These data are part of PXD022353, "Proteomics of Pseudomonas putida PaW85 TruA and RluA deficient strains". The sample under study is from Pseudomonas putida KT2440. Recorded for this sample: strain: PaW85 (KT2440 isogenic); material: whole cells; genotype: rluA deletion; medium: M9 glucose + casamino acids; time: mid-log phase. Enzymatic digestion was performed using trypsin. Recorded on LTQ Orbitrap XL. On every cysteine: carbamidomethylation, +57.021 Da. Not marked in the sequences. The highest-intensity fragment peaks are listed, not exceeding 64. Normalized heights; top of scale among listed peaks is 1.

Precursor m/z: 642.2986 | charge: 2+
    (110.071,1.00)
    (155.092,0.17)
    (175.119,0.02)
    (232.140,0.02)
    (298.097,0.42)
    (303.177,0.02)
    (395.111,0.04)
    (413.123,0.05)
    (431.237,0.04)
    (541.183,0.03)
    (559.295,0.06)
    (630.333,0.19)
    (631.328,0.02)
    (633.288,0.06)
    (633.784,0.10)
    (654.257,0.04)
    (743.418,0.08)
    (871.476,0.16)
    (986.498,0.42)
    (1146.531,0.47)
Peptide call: HCDQLAQQAGR
Probability: 0.99
Other contenders: n/a
Elemental formula: C50H82N20O18S
Monoisotopic mass: 1282.5837 Da
Mass error: -0.8 ppm
Matched intensity: 93%
Cleavages seen: 10 of 10
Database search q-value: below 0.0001
Protein: Methyl-accepting chemotaxis protein McpA (mcpA, Q88KP1)
Stretches of unproven order: none
Fragment annotation: 110.071 = imm H | 175.119 = y1 | 232.140 = y2 | 298.097 = b2 | 303.177 = y3 | 395.111 = b3-H2O | 413.123 = b3 | 431.237 = y4 | 541.183 = b4 | 559.295 = y5 | 630.333 = y6 | 633.288 = precursor-H2O(2+) | 633.784 = precursor-NH3(2+) | 743.418 = y7 | 871.476 = y8 | 986.498 = y9 | 1146.531 = y10